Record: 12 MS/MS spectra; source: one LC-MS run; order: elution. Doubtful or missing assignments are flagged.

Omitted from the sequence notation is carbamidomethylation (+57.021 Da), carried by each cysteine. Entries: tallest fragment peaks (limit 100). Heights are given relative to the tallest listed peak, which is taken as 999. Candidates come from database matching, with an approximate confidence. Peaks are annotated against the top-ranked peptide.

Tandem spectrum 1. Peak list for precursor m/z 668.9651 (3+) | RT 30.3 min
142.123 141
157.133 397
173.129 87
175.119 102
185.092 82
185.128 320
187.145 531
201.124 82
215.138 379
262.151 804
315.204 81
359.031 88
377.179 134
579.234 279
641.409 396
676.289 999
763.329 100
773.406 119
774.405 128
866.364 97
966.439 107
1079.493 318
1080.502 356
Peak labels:
- y(1), 175.119
- y(2), 262.151
- y(3), 377.179
- y(5), 579.234
- y(6), 676.289
- y(7), 763.329
- b(2), 215.138
- b(9), 1079.493
- a(2), 187.145
- internal-SP, 185.092
- b(9) isotope, 1080.502
Potential peptides:
1. ITTTRFDEDYSPSDDSR [high]

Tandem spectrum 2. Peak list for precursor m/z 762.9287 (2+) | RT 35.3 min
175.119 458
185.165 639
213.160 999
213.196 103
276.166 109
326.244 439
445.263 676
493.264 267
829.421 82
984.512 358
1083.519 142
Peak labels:
- y(1), 175.119
- y(4), 445.263
- y(10)^2+, 493.264
- b(2), 213.160
- b(3), 326.244
- y(11)-NH3, 1083.519
- a(2), 185.165
Potential peptides:
1. IVLVDGPVTADGGRR [fairly high]

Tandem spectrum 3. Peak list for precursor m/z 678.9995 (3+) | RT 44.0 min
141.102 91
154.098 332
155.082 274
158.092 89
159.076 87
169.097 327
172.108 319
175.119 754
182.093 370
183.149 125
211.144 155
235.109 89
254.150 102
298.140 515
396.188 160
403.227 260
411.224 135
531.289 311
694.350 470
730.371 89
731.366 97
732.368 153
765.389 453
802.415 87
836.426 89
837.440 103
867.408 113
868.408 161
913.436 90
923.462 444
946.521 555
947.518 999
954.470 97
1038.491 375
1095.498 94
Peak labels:
- y(1), 175.119
- y(3), 403.227
- y(4), 531.289
- y(5), 694.350
- y(6), 765.389
- y(7), 836.426
- y(8), 923.462
- y(9), 1038.491
- y(1)-NH3, 158.092
- b(2)-H2O, 182.093
- b(4)-H2O, 396.188
- b(8)-NH3, 867.408
- b(10)-NH3, 1095.498
- a(2), 172.108
- internal-SA, 159.076
- internal-AY, 235.109
Potential peptides:
1. QAVDARNELDSAAYQVER [fairly high]

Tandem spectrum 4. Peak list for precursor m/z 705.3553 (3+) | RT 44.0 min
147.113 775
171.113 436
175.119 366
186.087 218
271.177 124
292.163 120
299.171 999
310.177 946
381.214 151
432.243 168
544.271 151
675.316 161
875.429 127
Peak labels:
- y(1), 147.113
- y(2), 310.177
- y(3), 381.214
- y(4), 544.271
- y(5), 675.316
- y(7), 875.429
- b(2), 171.113
- b(3), 299.171
- y(2)-H2O, 292.163
- a(3), 271.177
- internal-GQ, 186.087
Potential peptides:
1. IGQLFGNRDHTTVMYAYK [fairly high]

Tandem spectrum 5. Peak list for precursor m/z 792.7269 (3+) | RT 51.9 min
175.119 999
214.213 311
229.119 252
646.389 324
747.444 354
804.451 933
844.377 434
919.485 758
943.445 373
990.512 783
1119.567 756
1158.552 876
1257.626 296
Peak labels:
- y(1), 175.119
- y(6), 646.389
- y(7), 747.444
- y(8), 804.451
- y(9), 919.485
- y(10), 990.512
- y(11), 1119.567
- b(8), 844.377
- b(9), 943.445
- b(12), 1158.552
- b(13), 1257.626
- internal-VE, 229.119
Potential peptides:
1. GVEDRASEVGSAVEADGTTASIVR [fairly high]

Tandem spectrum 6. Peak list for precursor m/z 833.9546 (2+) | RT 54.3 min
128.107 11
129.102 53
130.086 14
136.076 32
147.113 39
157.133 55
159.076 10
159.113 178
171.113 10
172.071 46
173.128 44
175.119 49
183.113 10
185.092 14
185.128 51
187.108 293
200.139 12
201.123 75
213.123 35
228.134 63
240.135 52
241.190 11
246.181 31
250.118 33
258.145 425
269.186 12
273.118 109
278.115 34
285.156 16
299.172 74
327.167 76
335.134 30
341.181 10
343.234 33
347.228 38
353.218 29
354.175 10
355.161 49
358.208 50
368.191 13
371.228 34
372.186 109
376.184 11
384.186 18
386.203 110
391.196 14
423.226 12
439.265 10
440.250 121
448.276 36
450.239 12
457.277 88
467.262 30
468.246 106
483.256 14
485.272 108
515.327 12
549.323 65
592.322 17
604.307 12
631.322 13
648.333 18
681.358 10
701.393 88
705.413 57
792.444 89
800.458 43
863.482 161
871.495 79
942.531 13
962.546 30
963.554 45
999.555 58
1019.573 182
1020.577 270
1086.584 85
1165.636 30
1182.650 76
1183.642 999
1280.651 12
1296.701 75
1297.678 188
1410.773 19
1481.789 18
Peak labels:
- y(1), 147.113
- y(2), 246.181
- y(3), 347.228
- y(4), 448.276
- y(5), 549.323
- y(7), 705.413
- y(8), 792.444
- y(9), 863.482
- y(10), 962.546
- y(11), 1019.573
- b(2), 187.108
- b(3), 258.145
- b(4), 371.228
- b(5), 485.272
- b(6), 648.333
- y(1)-H2O, 129.102
- y(1)-NH3, 130.086
- b(3)-H2O, 240.135
- b(4)-H2O, 353.218
- b(5)-H2O, 467.262
- b(5)-NH3, 468.246
- a(2), 159.113
- a(4), 343.234
- a(5), 457.277
- internal-GVA, 228.134
- internal-ALN, 299.172
- internal-NYG, 335.134
- internal-LNY, 391.196
- immonium Y, 136.076
Potential peptides:
1. SVALNYGVASGVTTTVK [high]
Probable co-eluting peptide: VTGNLPSGAAVGEQLVR, 2+, precursor 834.46. Ions: y(1) 175.119, b(2) 201.123, b(4) 372.186, y(4) 515.327, y(6) 701.393, y(7) 800.458, y(8) 871.495, y(9) 942.531, y(10) 999.555, y(11) 1086.584, y(12) 1183.642, y(14) 1410.773

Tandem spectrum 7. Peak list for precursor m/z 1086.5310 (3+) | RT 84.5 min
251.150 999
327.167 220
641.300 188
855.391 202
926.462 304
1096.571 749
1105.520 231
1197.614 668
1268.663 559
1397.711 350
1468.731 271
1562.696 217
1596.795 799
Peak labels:
- y(5), 641.300
- y(8), 926.462
- y(10), 1096.571
- y(11), 1197.614
- y(12), 1268.663
- y(13), 1397.711
- y(14), 1468.731
- y(16), 1596.795
- b(2), 251.150
- b(10), 1105.520
- b(14), 1562.696
- internal-PTQ, 327.167
Potential peptides:
1. LHPELQGQDSPTQMVGAAEATGLATIEHAER [fairly high]

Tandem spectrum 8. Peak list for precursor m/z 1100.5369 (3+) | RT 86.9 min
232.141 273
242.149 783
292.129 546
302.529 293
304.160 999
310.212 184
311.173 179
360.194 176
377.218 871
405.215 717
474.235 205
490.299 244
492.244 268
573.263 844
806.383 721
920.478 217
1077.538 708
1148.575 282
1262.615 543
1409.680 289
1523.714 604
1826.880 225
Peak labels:
- y(2), 232.141
- y(8), 806.383
- y(11), 1077.538
- y(12), 1148.575
- y(13), 1262.615
- y(14), 1409.680
- y(15), 1523.714
- y(18), 1826.880
- b(3), 242.149
- b(4), 405.215
- a(4), 377.218
- internal-GAY, 292.129
Potential peptides:
1. LGAYLSPGTTVM(+15.99)HEGFVNFNAGTLGASMVEGR [fairly high]

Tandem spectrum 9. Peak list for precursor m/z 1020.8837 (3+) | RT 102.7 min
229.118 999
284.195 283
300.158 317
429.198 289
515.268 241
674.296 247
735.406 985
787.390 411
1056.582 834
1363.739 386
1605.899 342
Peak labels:
- y(7), 735.406
- y(10), 1056.582
- y(13), 1363.739
- b(2), 229.118
- b(3), 300.158
- b(4), 429.198
- b(7), 674.296
- b(8), 787.390
- internal-GLL, 284.195
Potential peptides:
1. LDAETSGLLILTNDGALAHVLAHPSFGVTK [fairly high]

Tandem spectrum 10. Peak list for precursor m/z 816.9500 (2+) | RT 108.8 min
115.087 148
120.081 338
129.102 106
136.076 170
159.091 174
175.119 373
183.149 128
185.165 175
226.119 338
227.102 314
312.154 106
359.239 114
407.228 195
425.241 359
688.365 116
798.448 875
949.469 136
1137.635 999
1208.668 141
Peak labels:
- y(1), 175.119
- y(3), 359.239
- y(8), 798.448
- y(11), 1137.635
- y(12), 1208.668
- b(3), 312.154
- b(4), 425.241
- b(4)-H2O, 407.228
- internal-PE, 227.102
Potential peptides:
1. (-17.03)-QVTIAPELPGGLDAIR [fairly high]

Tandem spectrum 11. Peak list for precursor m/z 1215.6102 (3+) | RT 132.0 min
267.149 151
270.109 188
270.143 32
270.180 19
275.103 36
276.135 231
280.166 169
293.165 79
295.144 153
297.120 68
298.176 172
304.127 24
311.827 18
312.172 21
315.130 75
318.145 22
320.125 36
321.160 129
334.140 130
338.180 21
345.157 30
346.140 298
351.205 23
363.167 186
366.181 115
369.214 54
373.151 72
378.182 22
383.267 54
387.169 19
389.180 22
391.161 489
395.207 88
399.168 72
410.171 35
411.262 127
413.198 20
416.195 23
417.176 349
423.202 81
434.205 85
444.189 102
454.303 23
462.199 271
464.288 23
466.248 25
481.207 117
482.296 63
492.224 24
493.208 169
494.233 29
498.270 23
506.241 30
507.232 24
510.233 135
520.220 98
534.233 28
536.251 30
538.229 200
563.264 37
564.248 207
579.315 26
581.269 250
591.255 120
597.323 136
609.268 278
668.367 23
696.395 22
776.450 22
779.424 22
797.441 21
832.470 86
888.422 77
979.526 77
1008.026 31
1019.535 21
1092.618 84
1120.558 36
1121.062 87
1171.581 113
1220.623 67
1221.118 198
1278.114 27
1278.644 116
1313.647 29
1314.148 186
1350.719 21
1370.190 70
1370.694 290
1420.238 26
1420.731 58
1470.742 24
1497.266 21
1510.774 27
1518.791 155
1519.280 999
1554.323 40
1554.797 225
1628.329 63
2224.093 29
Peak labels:
- y(2), 338.180
- y(8), 832.470
- y(9), 979.526
- y(10), 1092.618
- y(12), 1350.719
- y(19)^2+, 1120.558
- y(21)^2+, 1220.623
- y(22)^2+, 1278.114
- y(23)^2+, 1313.647
- y(24)^2+, 1370.190
- y(27)^2+, 1518.791
- y(28)^2+, 1554.323
- b(4), 391.161
- b(5), 538.229
- b(6), 609.268
- b(10), 1019.535
- y(2)-NH3, 321.160
- b(4)-H2O, 373.151
- b(5)-H2O, 520.220
- b(6)-H2O, 591.255
- b(9)-H2O, 888.422
- a(4), 363.167
- a(5), 510.233
- a(6), 581.269
- internal-APT, 270.143
- internal-AVV, 270.180
- internal-GAF, 276.135
- internal-PTV-H2O, 280.166
- internal-PTV, 298.176
- internal-MNV, 345.157
- internal-AFF, 366.181
- internal-APTV, 369.214
- internal-PTVL, 411.262
- internal-GAFF, 423.202
- internal-PTVLA, 482.296
- internal-PTVLAD, 597.323
- y(19)^2+ isotope, 1121.062
Potential peptides:
1. DGAFFAPTVLADVTPEMNVYREELFGPAAVVYR [fairly high]

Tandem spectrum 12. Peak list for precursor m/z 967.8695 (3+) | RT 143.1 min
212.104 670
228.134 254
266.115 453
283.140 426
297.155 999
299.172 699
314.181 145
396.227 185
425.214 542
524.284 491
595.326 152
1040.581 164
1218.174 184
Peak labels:
- y(18)^2+, 1040.581
- y(21)^2+, 1218.174
- b(3), 299.172
- b(4), 396.227
- b(6), 595.326
- internal-LGG, 228.134
- internal-NPA, 283.140
- internal-PAQ, 297.155
- internal-PAQQ, 425.214
- internal-PAQQV, 524.284
Potential peptides:
1. ALNPAQQVVQIVNEELVQILGGEQRR [low]

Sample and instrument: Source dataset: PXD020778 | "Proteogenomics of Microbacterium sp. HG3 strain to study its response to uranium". Organism: Microbacterium sp. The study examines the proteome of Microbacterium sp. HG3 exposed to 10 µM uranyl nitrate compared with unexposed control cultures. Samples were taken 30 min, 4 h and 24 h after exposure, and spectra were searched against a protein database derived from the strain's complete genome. Experimental condition: strain: HG3. Proteins were subjected to digestion with trypsin. The instrument was Q Exactive HF.